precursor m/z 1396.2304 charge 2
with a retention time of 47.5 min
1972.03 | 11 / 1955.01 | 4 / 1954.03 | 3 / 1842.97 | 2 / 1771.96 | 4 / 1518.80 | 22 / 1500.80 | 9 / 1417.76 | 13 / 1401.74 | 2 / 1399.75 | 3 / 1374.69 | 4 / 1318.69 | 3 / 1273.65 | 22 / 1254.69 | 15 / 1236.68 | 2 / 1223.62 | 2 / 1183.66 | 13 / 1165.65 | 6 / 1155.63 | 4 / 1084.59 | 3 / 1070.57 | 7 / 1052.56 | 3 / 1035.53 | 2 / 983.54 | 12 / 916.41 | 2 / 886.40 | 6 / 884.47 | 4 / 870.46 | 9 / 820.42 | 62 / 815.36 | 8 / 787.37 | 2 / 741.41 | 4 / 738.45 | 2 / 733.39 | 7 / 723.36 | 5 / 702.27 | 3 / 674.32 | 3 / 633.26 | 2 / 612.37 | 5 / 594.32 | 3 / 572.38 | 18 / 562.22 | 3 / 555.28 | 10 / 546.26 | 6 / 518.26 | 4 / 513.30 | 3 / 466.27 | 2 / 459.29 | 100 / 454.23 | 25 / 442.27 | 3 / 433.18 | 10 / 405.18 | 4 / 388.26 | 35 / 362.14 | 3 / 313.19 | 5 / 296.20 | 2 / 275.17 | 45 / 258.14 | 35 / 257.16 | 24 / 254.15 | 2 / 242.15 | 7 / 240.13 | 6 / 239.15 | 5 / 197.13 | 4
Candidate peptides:
1. VPVSTKEELSLAYTPGVAEPC[+47.9847]LAIQK [very likely]
Modifications: trioxidation on C21
Elemental formula: C123H203N29O42S
Calculated monoisotopic mass: 2790.4361 Da
Intensity explained: 86%
Backbone bonds with an ion: 18 of 25
Species: Acetivibrio thermocellus
Neutral mass: 2790.446 Da
Fragment annotation: {"b2": 197.13, "internal IQ": 242.15, "internal PGV": 254.15, "y2-H2O": 257.16, "y2-NH3": 258.14, "y2": 275.17, "b3": 296.20, "internal AIQ": 313.19, "internal PC[+47.9847]L": 362.14, "y3": 388.26, "internal PC[+47.9847]LA": 433.18, "y4-NH3": 442.27, "internal PGVAE": 454.23, "y4": 459.29, "b5-H2O": 466.27, "internal PVSTK": 513.30, "internal PC[+47.9847]LAI": 546.26, "y5": 572.38, "b6": 612.37, "internal PC[+47.9847]LAIQ": 674.32, "b7": 741.41, "y7": 820.42, "b8": 870.46, "b9": 983.54, "b10-H2O": 1052.56, "b10": 1070.57, "b11-H2O": 1165.65, "b11": 1183.66, "b12-H2O": 1236.68, "b12": 1254.69, "y12": 1273.65, "y13": 1374.69, "b13-H2O": 1399.75, "b13": 1417.76, "b14-H2O": 1500.80, "b14": 1518.80, "b17": 1771.96, "b18": 1842.97, "b19-H2O": 1954.03, "b19-NH3": 1955.01, "b19": 1972.03}

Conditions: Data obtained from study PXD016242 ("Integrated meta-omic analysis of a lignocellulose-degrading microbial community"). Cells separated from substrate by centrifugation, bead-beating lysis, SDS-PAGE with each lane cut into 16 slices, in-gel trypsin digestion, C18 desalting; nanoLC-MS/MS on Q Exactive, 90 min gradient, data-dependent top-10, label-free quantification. The sample: organism: SEM1b microbial consortium (Ruminiclostridium thermocellum, Coprothermobacter proteolyticus, Methanothermobacter thermautotrophicus and others); material: cells from culture; medium: spruce cellulose medium; time: 23 h. Proteins were proteolysed with trypsin. Instrument and fragmentation method: Q Exactive, HCD.